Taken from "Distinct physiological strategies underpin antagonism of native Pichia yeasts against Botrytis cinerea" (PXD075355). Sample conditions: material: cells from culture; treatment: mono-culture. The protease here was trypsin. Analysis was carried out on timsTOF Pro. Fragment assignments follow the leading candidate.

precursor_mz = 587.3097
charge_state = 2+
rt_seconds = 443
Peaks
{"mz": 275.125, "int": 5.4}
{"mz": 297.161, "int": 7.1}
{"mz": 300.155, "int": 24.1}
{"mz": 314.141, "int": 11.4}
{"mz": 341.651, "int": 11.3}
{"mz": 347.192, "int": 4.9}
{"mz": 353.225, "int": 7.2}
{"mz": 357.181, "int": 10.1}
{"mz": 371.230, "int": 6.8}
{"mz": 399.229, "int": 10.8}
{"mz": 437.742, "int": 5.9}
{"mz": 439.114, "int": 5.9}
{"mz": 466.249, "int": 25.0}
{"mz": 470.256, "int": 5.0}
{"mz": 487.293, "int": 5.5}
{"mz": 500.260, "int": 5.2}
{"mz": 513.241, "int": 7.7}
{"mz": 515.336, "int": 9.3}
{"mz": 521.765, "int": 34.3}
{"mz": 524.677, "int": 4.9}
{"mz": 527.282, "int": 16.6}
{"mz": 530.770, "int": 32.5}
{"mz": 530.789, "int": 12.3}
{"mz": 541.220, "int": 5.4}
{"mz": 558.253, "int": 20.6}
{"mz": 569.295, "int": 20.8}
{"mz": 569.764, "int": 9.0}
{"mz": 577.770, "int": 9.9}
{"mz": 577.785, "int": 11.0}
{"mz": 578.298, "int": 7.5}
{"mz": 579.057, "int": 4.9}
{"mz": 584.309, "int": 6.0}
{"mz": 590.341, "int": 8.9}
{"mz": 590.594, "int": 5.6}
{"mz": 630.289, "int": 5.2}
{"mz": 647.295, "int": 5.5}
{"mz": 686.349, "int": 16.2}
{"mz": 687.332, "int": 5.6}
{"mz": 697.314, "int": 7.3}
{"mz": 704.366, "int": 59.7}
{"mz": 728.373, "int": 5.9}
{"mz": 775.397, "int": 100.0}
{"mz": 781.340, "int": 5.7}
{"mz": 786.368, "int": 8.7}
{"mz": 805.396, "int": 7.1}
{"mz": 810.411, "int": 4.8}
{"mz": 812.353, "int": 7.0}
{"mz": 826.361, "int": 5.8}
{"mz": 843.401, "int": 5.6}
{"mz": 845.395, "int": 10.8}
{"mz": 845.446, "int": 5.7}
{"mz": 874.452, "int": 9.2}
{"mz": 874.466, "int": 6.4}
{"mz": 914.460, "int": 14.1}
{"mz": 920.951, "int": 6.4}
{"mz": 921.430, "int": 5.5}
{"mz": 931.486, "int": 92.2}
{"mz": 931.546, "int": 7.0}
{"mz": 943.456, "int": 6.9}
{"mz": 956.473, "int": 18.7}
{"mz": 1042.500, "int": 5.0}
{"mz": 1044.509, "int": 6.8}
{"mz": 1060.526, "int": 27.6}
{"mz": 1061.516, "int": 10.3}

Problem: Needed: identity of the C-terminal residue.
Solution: It is lysine (K).

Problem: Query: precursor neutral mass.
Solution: Applying (m/z − 1.00728) × 2 yields 1172.605 Da.

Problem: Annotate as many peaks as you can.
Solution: 347.192 y3, 704.366 y6, 775.397 y7, 874.466 y8, 437.742 y8^2+, 931.486 y9, 466.249 y9^2+, 1060.526 y10, 530.770 y10^2+, 300.155 b3, 399.229 b4, 470.256 b5, 584.309 b6, 956.473 b9, 686.349 y6-18, 687.332 y6-17, 914.460 y9-17, 1042.500 y10-18, 521.765 y10-18^2+, 810.411 b8-17, 371.230 a4, 578.298 precursor-18^2+, 357.181 internal EGVA

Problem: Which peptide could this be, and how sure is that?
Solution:
  IEGVANKDEAK - confident, 99%